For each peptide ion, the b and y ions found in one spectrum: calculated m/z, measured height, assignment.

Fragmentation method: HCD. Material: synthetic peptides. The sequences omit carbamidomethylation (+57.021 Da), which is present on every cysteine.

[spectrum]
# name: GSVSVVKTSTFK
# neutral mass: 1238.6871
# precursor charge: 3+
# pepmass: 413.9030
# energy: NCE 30
mz	intensity	ion
145.061	20	b2
147.113	36	y1
244.129	1	b3
294.181	11	y2
331.161	1	b4
356.205	10	y6^2
395.229	7	y3
405.740	27	y7^2
455.274	18	y8^2
482.261	13	y4
498.790	100	y9^2
547.298	5	b11^2
548.324	25	y10^2
583.309	46	y5
591.840	2	y11^2
711.404	50	y6
810.472	50	y7
909.540	8	y8
996.572	7	y9

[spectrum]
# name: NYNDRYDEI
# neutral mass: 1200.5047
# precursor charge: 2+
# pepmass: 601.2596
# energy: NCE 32
mz	intensity	ion
132.102	21	y1
278.114	13	b2
663.284	6	b5
695.336	10	y5
810.363	20	y6
826.348	4	b6
924.406	100	y7
941.375	34	b7
1070.417	23	b8
1087.469	12	y8

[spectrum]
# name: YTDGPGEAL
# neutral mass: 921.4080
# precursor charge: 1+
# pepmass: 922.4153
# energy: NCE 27
mz	intensity	ion
265.118	5	b2
380.145	4	b3
437.167	7	b4
486.256	100	y5
534.219	7	b5
543.277	57	y6
591.241	14	b6
658.304	21	y7
720.284	56	b7
759.352	7	y8
791.321	48	b8

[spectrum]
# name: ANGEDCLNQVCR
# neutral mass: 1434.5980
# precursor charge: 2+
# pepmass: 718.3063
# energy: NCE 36
mz	intensity	ion
175.119	28	y1
186.087	28	b2
243.109	26	b3
335.150	55	y2
372.151	2	b4
434.218	41	y3
487.178	3	b5
562.277	37	y4
676.320	100	y5
789.404	57	y6
949.434	69	y7
1064.461	82	y8
1193.504	15	y9
1250.525	35	y10

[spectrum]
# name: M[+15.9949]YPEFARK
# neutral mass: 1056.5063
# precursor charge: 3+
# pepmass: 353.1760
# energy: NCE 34
mz	intensity	ion
147.113	85	y1
261.163	20	y4^2
303.214	21	y2
374.251	72	y3
408.159	7	b3
521.319	100	y4
650.362	87	y5
747.415	16	y6

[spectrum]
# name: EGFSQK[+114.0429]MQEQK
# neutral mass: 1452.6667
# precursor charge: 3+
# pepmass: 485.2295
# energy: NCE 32
mz	intensity	ion
147.113	44	y1
187.071	8	b2
275.171	36	y2
404.214	26	y3
453.229	13	y6^2
525.737	10	b8^2
532.273	58	y4
560.774	11	y8^2
663.313	100	y5
905.451	20	y6

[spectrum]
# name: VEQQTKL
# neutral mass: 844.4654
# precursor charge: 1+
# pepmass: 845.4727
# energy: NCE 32
mz	intensity	ion
229.118	35	b2
260.197	40	y2
357.177	100	b3
361.245	37	y3
485.235	52	b4
489.303	31	y4
586.283	49	b5
617.362	40	y5
714.378	20	b6
746.404	19	y6

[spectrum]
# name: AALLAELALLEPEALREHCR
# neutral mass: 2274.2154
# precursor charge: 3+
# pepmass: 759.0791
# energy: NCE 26
mz	intensity	ion
143.081	4	b2
256.166	43	b3
369.250	19	b4
440.287	12	b5
569.329	20	b6
584.288	19	y9^2
648.809	38	y10^2
682.413	14	b7
705.351	52	y11^2
753.451	15	b8
761.893	54	y12^2
797.412	86	y13^2
853.954	48	y14^2
866.535	9	b9
918.475	64	y15^2
953.994	100	y16^2
979.619	3	b10
1010.536	29	y17^2
1067.078	5	y18^2

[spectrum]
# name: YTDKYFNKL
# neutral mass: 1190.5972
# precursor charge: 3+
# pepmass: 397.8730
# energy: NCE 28
mz	intensity	ion
132.102	17	y1
260.197	30	y2
261.158	4	y4^2
265.118	9	b2
374.240	26	y3
406.737	39	y6^2
464.250	48	y7^2
508.240	26	b4
514.774	100	y8^2
521.308	35	y4
684.372	48	y5
812.466	17	y6

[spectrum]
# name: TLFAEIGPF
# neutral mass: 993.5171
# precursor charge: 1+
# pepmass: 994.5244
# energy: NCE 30
mz	intensity	ion
215.139	52	b2
263.139	100	y2
320.160	53	y3
362.207	61	b3
433.245	77	y4
562.287	74	y5
675.371	7	b6
732.393	9	b7

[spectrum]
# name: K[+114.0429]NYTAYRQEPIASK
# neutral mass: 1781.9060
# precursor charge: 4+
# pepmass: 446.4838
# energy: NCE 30
mz	intensity	ion
147.113	40	y1
234.145	41	y2
258.163	11	y5^2
260.629	10	b3^2
305.182	52	y3
357.188	23	b2
418.266	7	y4
421.895	6	y11^3
464.764	5	y8^2
515.319	23	y5
520.251	30	b3
546.296	39	y9^2
581.814	100	y10^2
621.299	14	b4
632.338	86	y11^2
634.805	10	b9^2
683.331	5	b10^2
713.870	11	y12^2

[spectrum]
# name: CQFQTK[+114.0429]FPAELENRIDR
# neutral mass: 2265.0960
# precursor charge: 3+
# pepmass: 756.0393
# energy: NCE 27
mz	intensity	ion
175.119	14	y1
289.096	49	b2
337.191	4	y5^2
436.165	13	b3
458.254	6	y7^2
564.224	4	b4
606.820	27	y10^2
680.354	32	y11^2
801.423	27	y12^2
802.417	6	y6
851.947	70	y13^2
915.977	46	y14^2
989.511	100	y15^2

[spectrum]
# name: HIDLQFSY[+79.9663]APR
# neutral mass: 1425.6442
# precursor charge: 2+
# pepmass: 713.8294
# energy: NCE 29
mz	intensity	ion
175.119	3	y1
251.150	50	b2
272.172	6	y2
343.209	3	y3
366.177	17	b3
479.261	12	b4
586.238	4	y4
607.320	12	b5
645.300	2	y10^2
673.271	14	y5
754.388	5	b6
820.339	28	y6
948.398	4	y7
1061.482	25	y8
1084.450	2	b8
1155.487	5	b9
1176.509	100	y9
1289.593	20	y10

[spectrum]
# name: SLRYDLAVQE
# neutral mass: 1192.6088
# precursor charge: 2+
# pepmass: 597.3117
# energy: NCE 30
mz	intensity	ion
148.060	13	y1
201.123	2	b2
276.119	30	y2
357.224	2	b3
374.703	2	b6^2
375.187	5	y3
410.222	7	b7^2
459.756	3	b8^2
559.309	2	y5
635.315	14	b5
748.399	18	b6
819.436	100	b7
918.504	76	b8
1046.563	11	b9